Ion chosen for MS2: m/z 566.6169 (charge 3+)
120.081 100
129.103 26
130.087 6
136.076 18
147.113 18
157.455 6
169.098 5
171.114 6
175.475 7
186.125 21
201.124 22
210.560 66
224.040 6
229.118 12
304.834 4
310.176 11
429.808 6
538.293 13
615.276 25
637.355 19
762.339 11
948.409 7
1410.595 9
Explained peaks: 147.113 = y(1) +K; 310.176 = y(2) +Y; 538.293 = y(4) +DI; 637.355 = y(5) +V; 186.125 = b(2) +KG; 615.276 = b(6); 762.339 = b(7) +F; 948.409 = b(9) +AD; 129.103 = y(1)-H2O; 130.087 = y(1)-NH3; 169.098 = b(2)-NH3; 201.124 = int(DI-CO); 229.118 = int(DI); 120.081 = F immonium; 136.076 = Y immonium
Proposed peptide: KGDQDAFADIVDIYK - 99%
Modifications: none | Calculated mass: 1696.8308 Da | Mass error: -1.1 ppm | Backbone bonds with an ion: 8 of 14 | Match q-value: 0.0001 | Source protein: ECF RNA polymerase sigma factor SigW (sigW, Q45585) | Residues: 14-28 | Measured neutral mass: 1696.829 Da | Residues the ladder does not order: K1-G2, D3-A6, A8-D9, D12-I13

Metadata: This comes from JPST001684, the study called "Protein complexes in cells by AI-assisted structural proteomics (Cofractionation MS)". Organism: Bacillus subtilis subsp. subtilis str. 168. Experimental condition: strain: 168. The enzyme used for digestion was trypsin. Source instrument: Q Exactive.